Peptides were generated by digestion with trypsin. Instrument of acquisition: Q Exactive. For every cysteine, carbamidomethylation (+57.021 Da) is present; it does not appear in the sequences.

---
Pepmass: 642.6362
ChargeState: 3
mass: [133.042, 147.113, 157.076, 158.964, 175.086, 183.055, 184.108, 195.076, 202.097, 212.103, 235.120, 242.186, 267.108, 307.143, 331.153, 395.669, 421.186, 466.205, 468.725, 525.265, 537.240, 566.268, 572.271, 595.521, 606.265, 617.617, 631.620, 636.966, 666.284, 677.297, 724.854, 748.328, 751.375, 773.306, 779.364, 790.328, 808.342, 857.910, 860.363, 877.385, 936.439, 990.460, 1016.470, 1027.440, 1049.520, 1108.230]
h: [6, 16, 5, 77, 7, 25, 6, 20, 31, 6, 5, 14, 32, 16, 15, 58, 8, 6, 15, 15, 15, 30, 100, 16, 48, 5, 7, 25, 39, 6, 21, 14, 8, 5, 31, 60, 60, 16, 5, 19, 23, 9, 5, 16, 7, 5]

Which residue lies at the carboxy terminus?
The residue is lysine (K).

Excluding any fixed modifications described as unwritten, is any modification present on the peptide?
Yes (oxidation on W11).

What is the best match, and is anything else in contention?
NPHEAQAELKW(+15.99)GQNCK
Reliability: 90%
Runners-up: none close

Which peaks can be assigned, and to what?
- y1, 147.113
- y2, 307.143
- y3, 421.186
- y5, 606.265
- y6, 808.342
- y7, 936.439
- y7++, 468.725
- y8, 1049.520
- y8++, 525.265
- y12++, 724.854
- y14++, 857.910
- y14+++, 572.271
- b2, 212.103
- b3++, 175.086
- b6, 677.297
- b7, 748.328
- b8, 877.385
- b9, 990.460
- b2-NH3, 195.076
- b3-H2O, 331.153
- b8-NH3, 860.363
- a2, 184.108
- precursor-NH3+++, 636.966
- int HEAQ, 466.205
- Imm-C(cam), 133.042